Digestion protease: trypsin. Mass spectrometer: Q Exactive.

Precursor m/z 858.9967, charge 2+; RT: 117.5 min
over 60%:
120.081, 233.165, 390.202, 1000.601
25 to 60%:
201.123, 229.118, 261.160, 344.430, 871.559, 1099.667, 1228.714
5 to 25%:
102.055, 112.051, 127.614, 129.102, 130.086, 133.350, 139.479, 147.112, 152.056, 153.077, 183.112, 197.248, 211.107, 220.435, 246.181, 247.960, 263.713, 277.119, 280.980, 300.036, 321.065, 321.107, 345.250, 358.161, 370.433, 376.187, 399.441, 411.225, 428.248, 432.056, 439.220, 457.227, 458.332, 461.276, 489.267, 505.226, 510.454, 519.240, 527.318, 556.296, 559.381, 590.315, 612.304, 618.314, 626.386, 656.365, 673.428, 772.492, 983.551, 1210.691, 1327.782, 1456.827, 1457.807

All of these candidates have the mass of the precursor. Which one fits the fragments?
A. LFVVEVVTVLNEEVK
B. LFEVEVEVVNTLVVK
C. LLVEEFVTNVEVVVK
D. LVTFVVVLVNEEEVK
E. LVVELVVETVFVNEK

Option: B; peptide: LFEVEVEVVNTLVVK. For the b and y ions, the match counts are 6 for A, 17 for B, 3 for C, 4 for D and 5 for E.

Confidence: firm
Matched peaks:
- 102.055: Imm-E
- 120.081: Imm-F
- 129.102: y1-H2O
- 130.086: y1-NH3
- 147.112: y1
- 201.123: EV-CO internal
- 211.107: EV-H2O internal
- 229.118: EV internal
- 233.165: a2
- 246.181: y2
- 261.160: b2
- 277.119: FE internal
- 345.250: y3
- 358.161: EVE internal
- 376.187: FEV internal
- 390.202: b3
- 428.248: VNTL internal
- 457.227: EVEV internal
- 458.332: y4
- 461.276: a4
- 489.267: b4
- 505.226: FEVE internal
- 559.381: y5
- 590.315: a5
- 618.314: b5
- 673.428: y6
- 772.492: y7
- 871.559: y8
- 1000.601: y9
- 1099.667: y10
- 1210.691: y11-H2O
- 1228.714: y11
- 1327.782: y12
- 1456.827: y13